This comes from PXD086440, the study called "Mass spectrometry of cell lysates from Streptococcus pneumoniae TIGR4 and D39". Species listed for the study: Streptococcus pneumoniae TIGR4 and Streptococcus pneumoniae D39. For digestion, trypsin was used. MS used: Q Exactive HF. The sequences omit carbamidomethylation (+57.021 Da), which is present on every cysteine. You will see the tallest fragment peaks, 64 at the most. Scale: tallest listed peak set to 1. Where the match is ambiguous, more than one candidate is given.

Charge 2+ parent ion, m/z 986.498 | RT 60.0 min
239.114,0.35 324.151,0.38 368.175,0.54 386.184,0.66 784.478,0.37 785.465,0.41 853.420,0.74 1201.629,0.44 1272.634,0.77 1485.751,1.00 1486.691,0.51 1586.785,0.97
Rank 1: TFHTGGVASNTDITQGLPR
Confidence: probable, 90%
PTMs: none
Elemental formula: C84H134N26O29
Calculated mass: 1970.9810 Da
Intensity explained: 82%
Protein match: DNA-directed RNA polymerase subunit beta' (rpoC, Q04IK7)
Protein positions: 938-956
Organism: Streptococcus pneumoniae
Order taken from the database: T1-H3, G5-V7, S9-D12, I13-R19
Ion assignments: 1485.751 y(15); 1586.785 y(16); 1272.634 y(12); 853.420 y(17)-H2O(2+); 386.184 b(3); 368.175 b(3)-H2O; 1201.629 y(11); 784.478 y(7); 239.114 int(HT)